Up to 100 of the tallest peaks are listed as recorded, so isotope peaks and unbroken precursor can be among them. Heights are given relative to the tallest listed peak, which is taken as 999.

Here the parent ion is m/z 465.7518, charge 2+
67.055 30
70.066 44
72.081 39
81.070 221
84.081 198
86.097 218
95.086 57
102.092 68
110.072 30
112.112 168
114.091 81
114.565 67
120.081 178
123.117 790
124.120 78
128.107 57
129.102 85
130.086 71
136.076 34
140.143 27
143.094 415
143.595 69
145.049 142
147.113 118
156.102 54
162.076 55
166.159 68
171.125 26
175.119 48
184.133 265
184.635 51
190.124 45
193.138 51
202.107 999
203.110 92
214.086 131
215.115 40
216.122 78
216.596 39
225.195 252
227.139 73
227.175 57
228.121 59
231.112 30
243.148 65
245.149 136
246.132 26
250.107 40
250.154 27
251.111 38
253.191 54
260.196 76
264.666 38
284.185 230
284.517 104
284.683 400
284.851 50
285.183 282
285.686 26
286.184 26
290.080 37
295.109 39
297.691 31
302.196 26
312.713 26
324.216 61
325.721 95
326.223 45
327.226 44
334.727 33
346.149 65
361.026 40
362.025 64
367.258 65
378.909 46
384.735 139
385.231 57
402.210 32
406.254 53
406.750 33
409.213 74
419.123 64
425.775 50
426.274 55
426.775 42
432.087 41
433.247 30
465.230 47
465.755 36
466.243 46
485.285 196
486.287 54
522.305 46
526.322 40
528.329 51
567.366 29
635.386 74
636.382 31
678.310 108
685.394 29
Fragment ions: no assignments
Leading candidate: unidentified
Observed mass: 929.489 Da

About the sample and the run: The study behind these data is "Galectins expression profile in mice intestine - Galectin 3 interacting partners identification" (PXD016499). The biological material was derived from Mus musculus. Digestion of the proteins employed trypsin. These are HCD spectra.